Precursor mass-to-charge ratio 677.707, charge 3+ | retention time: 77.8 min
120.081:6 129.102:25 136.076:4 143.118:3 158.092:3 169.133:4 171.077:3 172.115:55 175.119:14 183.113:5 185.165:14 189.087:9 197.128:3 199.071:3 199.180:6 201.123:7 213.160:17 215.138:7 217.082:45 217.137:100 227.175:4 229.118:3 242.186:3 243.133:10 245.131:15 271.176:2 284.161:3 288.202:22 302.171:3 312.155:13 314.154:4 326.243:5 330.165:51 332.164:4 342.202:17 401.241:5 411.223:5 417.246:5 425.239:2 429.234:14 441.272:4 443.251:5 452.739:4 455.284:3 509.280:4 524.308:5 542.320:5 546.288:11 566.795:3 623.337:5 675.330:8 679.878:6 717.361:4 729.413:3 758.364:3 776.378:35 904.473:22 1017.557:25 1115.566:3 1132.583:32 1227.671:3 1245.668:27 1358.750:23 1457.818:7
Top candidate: MLSELVLLDLKTEEELR
ID confidence: 99%
Runners-up: none found
PTMs: none | Molecular formula: C89H155N21O30S | Calculated monoisotopic mass: 2030.0969 Da | Matched intensity: 83% | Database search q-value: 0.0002 | From protein: Antigen, putative (TDE_2699, Q73J77) | Observed mass: 2030.099 Da | Order not fixed by the main ion series: M1-L2, E4-L5
Peak assignments: 217.137: a2, 330.165: internal LSE, 217.082: internal SE, 776.378: y6, 1132.583: y9, 1245.668: y10, 1017.557: y8, 1358.750: y11, 288.202: y2, 904.473: y7, 213.160: internal LV, 342.202: internal ELV, 245.131: b2, 185.165: internal LV-CO, 429.234: internal SELV, 175.119: y1, 312.155: internal LSE-H2O, 546.288: y4, 243.133: internal EL, 189.087: internal SE-CO, 675.330: y5, 201.123: internal LS, 1457.818: y12, 215.138: internal EL-CO, 199.180: internal LL-CO, 679.878: y11^2, 417.246: y3, 326.243: internal LVL, 443.251: internal LSEL, 623.337: y10^2, 183.113: internal LS-H2O, 452.739: y7^2, 332.164: b3, 227.175: internal LL, 314.154: b3-H2O, 441.272: internal VLLD, 509.280: y8^2, 242.186: internal LK, 158.092: y1-NH3, 729.413: y12^2, 229.118: internal LD, 566.795: y9^2, 1115.566: y9-NH3, 199.071: internal SE-H2O, 758.364: y6-H2O, 455.284: internal ELVL, 271.176: y2-NH3

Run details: Organism of origin: Treponema denticola ATCC 35405. Sample details: strain: ATCC 35405. The peptides come from proteins digested with trypsin. Instrument for these spectra: Q Exactive.